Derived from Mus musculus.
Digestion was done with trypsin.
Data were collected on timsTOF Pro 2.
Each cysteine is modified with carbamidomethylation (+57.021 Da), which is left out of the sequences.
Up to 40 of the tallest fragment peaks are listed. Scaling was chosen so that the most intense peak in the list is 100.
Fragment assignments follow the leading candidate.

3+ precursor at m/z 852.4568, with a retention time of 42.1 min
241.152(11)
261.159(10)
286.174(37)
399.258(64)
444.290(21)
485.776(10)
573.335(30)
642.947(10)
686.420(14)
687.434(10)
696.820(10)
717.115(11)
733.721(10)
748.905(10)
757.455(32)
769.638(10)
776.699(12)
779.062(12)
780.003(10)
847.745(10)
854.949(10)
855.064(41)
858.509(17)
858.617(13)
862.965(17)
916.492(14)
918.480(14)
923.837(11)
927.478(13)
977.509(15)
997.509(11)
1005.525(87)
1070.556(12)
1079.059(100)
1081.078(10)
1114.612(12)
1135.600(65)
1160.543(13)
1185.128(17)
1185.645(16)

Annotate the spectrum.
mz,ion
444.290,y4
573.335,y5 +E
686.420,y6 +L
757.455,y7 +A
858.509,y8 +T
1114.612,y10 +QQ
862.965,y15++
927.478,y16++ +E
1005.525,y18++ +GV
1079.059,y19++ +F
1135.600,y20++ +L
1185.128,y21++ +V
286.174,b3 +SVV
399.258,b4 +L
918.480,y16-H2O++
1070.556,y19-NH3++
261.159,int(LF)

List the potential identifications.
SVVLFGVETHVCIQQTALELVGR, probability 99%

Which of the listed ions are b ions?
b3 and b4.

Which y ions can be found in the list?
y4, y5, y6, y7, y8, y10, y15, y16, y18, y19, y20 and y21.